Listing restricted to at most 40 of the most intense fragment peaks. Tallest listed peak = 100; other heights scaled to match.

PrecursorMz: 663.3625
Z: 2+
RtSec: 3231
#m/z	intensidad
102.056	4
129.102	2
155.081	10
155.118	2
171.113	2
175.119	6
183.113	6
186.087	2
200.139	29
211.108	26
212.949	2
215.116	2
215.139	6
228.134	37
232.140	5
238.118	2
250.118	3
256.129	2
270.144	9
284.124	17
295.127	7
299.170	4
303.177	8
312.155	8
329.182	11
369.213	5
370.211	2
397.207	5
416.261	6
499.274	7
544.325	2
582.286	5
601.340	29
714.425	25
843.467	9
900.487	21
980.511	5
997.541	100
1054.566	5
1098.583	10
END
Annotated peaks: 102.056 = Imm-E | 155.081 = int PG | 171.113 = int IG | 175.119 = y(1) | 186.087 = int GQ | 200.139 = a(2) | 211.108 = b(2)-NH3 | 215.116 = y(2)-NH3 | 215.139 = int LT | 228.134 = b(2) | 232.140 = y(2) | 238.118 = int TPG-H2O | 256.129 = int TPG | 284.124 = int PGE | 299.170 = int IGQ | 303.177 = y(3) | 312.155 = b(3)-NH3 | 329.182 = b(3) | 369.213 = int LTPG | 370.211 = int GQIA | 397.207 = int PGEI | 416.261 = y(4) | 499.274 = y(10)²⁺ | 544.325 = y(5) | 582.286 = int PGEIGQ | 601.340 = y(6) | 714.425 = y(7) | 843.467 = y(8) | 900.487 = y(9) | 980.511 = y(10)-NH3 | 997.541 = y(10) | 1098.583 = y(11)
Leading candidate: NLTPGEIGQIAGR, probability 99%
Formula: C56H96N18O19
Precursor error: +0.4 ppm
Bond coverage: 11 of 12
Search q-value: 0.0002
Protein: Helicase (HYPDE_38983, N0BGA4)
Neutral mass: 1324.710 Da
Order not fixed by the main ion series: N1-L2

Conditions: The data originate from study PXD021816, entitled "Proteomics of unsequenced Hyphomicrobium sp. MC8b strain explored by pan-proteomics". Organism of origin: Hyphomicrobium sp. MC8b. Sample conditions: strain: MC8b; material: cells; medium: mineral minimal medium; time: exponential phase; genome: PRJEB40967. Digestion of the proteins employed trypsin. Which instrument? Q Exactive HF.